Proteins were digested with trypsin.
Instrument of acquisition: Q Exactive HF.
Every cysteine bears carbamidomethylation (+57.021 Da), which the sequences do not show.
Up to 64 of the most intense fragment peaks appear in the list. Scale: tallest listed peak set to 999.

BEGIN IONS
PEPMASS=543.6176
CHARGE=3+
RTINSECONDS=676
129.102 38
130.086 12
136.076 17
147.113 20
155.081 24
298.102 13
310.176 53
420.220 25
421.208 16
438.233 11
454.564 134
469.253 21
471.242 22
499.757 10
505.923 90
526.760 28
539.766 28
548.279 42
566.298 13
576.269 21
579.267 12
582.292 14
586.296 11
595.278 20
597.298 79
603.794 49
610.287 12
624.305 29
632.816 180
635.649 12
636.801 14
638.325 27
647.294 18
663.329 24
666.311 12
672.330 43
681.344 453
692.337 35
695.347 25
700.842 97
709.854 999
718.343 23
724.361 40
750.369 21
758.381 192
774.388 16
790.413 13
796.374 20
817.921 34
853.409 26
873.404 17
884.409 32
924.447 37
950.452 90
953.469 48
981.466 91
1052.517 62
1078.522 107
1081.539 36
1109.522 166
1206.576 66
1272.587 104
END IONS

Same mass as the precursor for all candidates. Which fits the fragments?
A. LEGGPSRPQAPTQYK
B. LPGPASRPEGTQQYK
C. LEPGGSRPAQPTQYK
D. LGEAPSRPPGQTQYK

Candidate B. A count of matched b and y ions gives 4 for A, 12 for B, 4 for C and 5 for D.

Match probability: 0.99
Ion assignments:
709.854	y13^2
681.344	y12^2
758.381	y14^2
632.816	y11^2
454.564	y12^3
700.842	y13-H2O^2
505.923	y14^3
950.452	y8
597.298	y10^2
310.176	y2
548.279	y4-H2O
724.361	y6
129.102	y1-H2O
624.305	y11-NH3^2
638.325	int. PASRPE
853.409	y7
420.220	y3-H2O
155.081	int. PG
147.113	y1
136.076	immonium Y
421.208	y3-NH3
566.298	y4
130.086	y1-NH3
438.233	y3